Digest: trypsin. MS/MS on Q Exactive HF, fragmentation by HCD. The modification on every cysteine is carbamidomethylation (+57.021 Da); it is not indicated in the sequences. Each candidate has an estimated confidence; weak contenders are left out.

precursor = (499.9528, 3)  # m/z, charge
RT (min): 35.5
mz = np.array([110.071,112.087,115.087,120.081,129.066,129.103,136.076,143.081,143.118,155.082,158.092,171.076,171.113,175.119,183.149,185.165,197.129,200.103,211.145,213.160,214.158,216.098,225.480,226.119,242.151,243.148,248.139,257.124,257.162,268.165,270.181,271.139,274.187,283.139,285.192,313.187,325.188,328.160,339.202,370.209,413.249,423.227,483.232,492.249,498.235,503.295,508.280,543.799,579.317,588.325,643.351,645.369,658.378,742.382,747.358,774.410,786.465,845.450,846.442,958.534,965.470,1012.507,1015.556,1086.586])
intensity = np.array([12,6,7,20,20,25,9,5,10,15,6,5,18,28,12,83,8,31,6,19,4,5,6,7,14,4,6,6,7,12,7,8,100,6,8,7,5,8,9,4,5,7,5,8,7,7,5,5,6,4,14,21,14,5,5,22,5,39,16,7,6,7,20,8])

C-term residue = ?
Arginine, i.e. R.

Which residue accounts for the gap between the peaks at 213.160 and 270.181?
Gap: 57.021 | Match: glycine (G) | Residue mass: 57.021

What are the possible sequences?
  VLGAAAGLAEGAKDVR (confidence 0.99)

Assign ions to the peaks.
175.119 y1
274.187 y2
645.369 y6
774.410 y7
845.450 y8
423.227 y8++
958.534 y9
1015.556 y10
508.280 y10++
1086.586 y11
543.799 y11++
579.317 y12++
643.351 y14++
213.160 b2
270.181 b3
158.092 y1-NH3
257.162 y2-NH3
185.165 a2
115.087 internal AA-CO
129.066 internal GA
143.081 internal AA
143.118 internal LG-CO
171.113 internal LG
200.103 internal GAA
242.151 internal LGA
271.139 internal GAAA
313.187 internal LGAA
112.087 imm. R-NH3

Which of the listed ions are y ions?
y1, y2, y6, y7, y8, y9, y10, y11, y12 and y14.

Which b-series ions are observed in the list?
b2 and b3.